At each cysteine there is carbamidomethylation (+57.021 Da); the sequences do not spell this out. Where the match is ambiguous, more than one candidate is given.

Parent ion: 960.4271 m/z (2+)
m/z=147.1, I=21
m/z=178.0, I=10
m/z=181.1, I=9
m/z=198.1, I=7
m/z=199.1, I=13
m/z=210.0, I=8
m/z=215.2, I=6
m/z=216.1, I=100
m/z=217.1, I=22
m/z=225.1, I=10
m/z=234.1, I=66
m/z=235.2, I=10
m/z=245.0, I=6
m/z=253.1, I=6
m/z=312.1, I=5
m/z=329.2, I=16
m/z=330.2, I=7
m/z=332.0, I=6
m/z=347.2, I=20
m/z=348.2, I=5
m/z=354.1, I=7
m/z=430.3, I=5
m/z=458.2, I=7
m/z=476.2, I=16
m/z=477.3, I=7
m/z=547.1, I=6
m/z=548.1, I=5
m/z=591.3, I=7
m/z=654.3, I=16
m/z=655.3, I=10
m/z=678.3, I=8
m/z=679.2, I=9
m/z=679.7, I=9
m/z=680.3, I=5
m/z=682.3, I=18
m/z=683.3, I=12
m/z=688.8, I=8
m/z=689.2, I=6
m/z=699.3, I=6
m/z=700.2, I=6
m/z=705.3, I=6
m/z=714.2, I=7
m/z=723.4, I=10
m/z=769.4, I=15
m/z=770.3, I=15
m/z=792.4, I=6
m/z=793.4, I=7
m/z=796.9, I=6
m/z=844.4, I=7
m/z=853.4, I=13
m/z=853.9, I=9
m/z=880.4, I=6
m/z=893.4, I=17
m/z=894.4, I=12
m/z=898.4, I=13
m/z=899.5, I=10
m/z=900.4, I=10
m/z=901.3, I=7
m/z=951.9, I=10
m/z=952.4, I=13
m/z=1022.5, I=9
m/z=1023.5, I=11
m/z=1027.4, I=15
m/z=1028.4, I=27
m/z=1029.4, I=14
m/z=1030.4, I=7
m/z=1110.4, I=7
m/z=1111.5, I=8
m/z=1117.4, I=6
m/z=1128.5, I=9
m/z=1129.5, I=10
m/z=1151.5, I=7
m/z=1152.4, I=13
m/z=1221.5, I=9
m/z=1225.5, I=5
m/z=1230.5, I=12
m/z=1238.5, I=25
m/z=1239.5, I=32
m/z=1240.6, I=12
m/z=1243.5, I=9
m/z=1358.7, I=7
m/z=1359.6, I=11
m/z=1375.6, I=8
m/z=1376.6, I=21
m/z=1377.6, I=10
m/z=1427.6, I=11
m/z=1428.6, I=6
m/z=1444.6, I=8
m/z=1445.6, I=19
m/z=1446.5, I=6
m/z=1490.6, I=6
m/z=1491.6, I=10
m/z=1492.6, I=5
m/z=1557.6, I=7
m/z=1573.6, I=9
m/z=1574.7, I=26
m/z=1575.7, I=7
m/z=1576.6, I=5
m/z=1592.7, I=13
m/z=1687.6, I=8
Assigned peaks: b2 = 216.1, y2 = 234.1, y11 = 1238.5, y1 = 147.1, y3 = 347.2, b6 = 682.3, y8 = 893.4, y4 = 476.2, b3 = 329.2, a6 = 654.3, b9 = 1027.4, b7 = 769.4, b8 = 898.4, b2-NH3 = 199.1, y8 isotope = 894.4, b13-NH3 = 1427.6, b8 isotope = 899.5, y9 = 1022.5, b10 = 1128.5, y11-NH3 = 1221.5, b14 = 1573.6, y12 = 1375.6, b10-NH3 = 1111.5, b13 = 1444.6, y6 = 678.3, y10 = 1151.5, y12-NH3 = 1358.7, b2-H2O = 198.1, y4-H2O = 458.2, y5 = 591.3, b10-H2O = 1110.4, y4 isotope = 477.3, b13-NH3 isotope = 1428.6, b8-H2O = 880.4, y13 = 1490.6, y7 = 792.4, b4 = 430.3, b3-NH3 = 312.1, b11-NH3 = 1225.5
Possible sequences:
1. SQLTDHSEETNSDELSK (prob. 99%)
Elemental formula: C76H122N22O36
Calculated mass: 1918.8392 Da
Mass error: +0.2 ppm
Bonds covered: 15 of 16
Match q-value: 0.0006
Neutral mass: 1918.840 Da
Specificity: one end was not made by the enzyme
Order taken from the database: S1-Q2

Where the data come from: Protein digestion was performed with trypsin. Note that fragmentation was by HCD. The fragment scans are low resolution (about ±0.5 m/z).